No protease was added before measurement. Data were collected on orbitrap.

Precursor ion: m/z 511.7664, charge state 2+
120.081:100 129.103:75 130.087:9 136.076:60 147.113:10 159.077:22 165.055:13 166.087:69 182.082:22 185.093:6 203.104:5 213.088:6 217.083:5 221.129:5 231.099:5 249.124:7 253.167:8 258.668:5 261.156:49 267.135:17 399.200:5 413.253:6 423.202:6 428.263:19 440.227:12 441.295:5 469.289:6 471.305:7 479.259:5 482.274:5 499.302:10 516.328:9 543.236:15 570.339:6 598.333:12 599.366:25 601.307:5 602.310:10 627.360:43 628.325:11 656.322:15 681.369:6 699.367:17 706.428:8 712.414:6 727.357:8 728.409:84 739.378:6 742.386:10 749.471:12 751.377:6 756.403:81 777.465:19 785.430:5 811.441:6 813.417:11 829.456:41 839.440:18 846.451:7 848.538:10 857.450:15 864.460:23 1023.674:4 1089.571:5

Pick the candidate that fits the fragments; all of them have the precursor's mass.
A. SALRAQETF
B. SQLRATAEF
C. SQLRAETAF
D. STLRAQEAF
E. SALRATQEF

Answer: A, SALRAQETF.

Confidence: confident
Peak annotations:
Imm-F 120.081
b2 159.077
y1 166.087
y2-H2O 249.124
y2 267.135
b4 428.263
LRAQ internal 469.289
a5 471.305
b5-NH3 482.274
b5 499.302
a6 599.366
b6 627.360
a7 728.409
b7-NH3 739.378
y6 751.377
b7 756.403
a8 829.456
b8-H2O 839.440
y7-H2O 846.451
b8 857.450
y7 864.460